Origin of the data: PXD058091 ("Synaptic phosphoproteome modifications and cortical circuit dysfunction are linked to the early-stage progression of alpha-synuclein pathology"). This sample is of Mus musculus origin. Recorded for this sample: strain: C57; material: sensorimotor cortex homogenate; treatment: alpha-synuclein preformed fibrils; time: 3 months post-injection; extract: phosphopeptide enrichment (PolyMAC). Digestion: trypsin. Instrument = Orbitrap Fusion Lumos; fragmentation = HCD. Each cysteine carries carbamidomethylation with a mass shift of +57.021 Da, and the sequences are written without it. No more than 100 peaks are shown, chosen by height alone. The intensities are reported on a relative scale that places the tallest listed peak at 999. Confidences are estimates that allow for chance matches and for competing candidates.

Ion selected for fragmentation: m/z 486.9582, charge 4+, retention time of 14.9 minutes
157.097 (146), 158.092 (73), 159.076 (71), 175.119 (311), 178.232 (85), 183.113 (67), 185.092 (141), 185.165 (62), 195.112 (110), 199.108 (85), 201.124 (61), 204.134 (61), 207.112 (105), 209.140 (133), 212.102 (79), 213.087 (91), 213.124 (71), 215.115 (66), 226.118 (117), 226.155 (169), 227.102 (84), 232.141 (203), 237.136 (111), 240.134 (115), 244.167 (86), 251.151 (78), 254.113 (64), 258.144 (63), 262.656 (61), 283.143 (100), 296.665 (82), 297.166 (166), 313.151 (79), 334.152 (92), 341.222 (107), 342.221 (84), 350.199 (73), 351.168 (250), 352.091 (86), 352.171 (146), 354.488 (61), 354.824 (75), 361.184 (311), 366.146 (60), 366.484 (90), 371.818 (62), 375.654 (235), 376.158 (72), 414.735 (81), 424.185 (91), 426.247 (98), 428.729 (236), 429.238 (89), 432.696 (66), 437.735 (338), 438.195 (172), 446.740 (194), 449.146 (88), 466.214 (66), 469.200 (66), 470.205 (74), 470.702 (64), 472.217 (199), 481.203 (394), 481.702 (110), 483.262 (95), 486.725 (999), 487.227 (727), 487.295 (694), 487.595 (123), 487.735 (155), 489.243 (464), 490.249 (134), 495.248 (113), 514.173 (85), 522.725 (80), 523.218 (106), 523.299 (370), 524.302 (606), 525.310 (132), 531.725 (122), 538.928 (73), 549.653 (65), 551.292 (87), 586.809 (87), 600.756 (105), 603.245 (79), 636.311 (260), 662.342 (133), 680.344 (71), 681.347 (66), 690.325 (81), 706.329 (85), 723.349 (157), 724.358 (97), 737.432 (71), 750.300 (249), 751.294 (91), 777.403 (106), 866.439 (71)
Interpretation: HVCTHDPNTCSFQEGR (confidence 99%)
Chemical formula: C78H117N27O28S2
Theoretical neutral mass: 1943.8003 Da
Mass error: +1.8 ppm
Cleavages seen: 11 of 15
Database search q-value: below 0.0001
Source protein: Plexin-A4 (Plxna4, Q80UG2)
Taxon: Mus musculus
Labelled peaks: 489.243 y4, 481.203 b8^2+, 361.184 y3, 175.119 y1, 636.311 y5, 750.300 b6, 375.654 b6^2+, 232.141 y2, 472.217 y4-NH3, 723.349 y6, 490.249 y4 13C, 209.140 a2, 531.725 b9^2+, 237.136 b2, 481.702 b8^2+ 13C, 523.218 b9-NH3^2+, 724.358 y6 13C, 424.185 b7^2+, 514.173 int CTHD, 522.725 b9-H2O^2+, 313.151 int PNT, 354.824 b9^3+, 158.092 y1-NH3, 376.158 b6^2+ 13C, 215.115 y2-NH3